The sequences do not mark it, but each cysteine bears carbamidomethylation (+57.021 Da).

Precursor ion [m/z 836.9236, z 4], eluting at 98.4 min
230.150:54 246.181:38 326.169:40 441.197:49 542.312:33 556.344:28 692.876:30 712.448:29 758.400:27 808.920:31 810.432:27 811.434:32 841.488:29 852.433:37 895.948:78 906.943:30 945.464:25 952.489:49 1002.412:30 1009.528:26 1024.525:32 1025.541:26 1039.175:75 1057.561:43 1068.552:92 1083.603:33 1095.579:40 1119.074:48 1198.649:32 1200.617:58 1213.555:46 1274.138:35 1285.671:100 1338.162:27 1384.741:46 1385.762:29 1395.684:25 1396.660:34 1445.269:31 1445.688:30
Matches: unknown
Neutral mass: 3343.665 Da

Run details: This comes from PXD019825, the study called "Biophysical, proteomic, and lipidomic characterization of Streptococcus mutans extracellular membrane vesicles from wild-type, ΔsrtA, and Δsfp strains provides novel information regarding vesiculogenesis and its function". The material is from Streptococcus mutans serotype C. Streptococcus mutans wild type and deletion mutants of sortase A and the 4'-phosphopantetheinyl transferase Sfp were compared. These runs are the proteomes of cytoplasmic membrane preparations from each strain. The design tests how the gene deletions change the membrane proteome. Recorded for this sample: material: cytoplasmic membrane; medium: Terleckyj defined medium; genotype: srtA deletion. The enzyme used for digestion was trypsin. Source instrument: Q Exactive HF.